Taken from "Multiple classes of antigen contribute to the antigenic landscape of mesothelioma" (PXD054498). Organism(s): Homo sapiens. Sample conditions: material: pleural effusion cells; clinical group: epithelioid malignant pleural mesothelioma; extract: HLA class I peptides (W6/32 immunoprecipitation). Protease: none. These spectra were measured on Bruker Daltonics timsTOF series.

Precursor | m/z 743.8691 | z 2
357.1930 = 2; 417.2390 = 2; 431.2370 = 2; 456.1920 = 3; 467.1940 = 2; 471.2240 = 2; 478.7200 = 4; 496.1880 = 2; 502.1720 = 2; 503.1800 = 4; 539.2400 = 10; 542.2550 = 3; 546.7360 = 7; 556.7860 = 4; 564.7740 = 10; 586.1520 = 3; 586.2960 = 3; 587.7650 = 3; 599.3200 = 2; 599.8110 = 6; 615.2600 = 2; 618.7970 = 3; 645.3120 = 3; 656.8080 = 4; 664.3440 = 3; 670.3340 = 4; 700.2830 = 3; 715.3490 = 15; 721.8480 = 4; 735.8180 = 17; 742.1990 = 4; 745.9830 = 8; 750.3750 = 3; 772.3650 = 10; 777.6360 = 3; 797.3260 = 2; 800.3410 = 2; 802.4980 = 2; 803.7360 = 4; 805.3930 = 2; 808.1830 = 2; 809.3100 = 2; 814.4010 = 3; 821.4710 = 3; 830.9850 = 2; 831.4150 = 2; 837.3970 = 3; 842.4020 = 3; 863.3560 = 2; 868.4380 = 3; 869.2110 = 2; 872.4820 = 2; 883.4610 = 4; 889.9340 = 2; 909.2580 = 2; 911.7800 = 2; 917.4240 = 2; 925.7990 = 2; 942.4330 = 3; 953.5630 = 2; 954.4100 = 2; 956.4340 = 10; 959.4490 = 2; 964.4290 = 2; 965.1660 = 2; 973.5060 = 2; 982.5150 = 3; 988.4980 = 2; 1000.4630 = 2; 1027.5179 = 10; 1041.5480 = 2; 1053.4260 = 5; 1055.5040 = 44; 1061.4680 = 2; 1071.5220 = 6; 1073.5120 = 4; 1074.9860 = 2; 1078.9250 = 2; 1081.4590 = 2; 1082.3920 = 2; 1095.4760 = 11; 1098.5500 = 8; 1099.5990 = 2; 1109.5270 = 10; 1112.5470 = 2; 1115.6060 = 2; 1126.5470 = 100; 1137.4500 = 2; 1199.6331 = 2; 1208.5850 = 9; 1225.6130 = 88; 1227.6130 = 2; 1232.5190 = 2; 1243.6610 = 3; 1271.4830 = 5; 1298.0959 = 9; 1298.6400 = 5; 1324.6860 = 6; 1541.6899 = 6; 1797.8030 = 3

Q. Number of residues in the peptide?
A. Length: 14 residues.

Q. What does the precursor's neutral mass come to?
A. 1485.724 Da, found by subtracting 1.00728 from the m/z and multiplying the difference by 2.

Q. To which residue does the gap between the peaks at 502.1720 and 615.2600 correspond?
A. The gap equals 113.0880 and corresponds to leucine or isoleucine (L/I), which has a residue mass of 113.0841.

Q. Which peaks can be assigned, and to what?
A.
872.48 y9
1243.66 y12
502.17 b4
615.26 b5
842.40 b7
956.43 b8
478.72 b8^2
1055.50 b9
1126.55 b10
1225.61 b11
1324.69 b12
1109.53 b10-17
1208.59 b11-17
814.40 a7
1027.52 a9
1098.55 a10

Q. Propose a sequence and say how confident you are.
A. NEEEIRANVAVVSG (secure, 99%)

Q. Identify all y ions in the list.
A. y9 and y12.

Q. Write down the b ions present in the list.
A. b4, b5, b7, b8, b9, b10, b11 and b12.

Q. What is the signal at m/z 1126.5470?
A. Ion: b10. m/z: 1126.5470. Corresponds to the first 10 residues (NEEEIRANVA), charge 1+.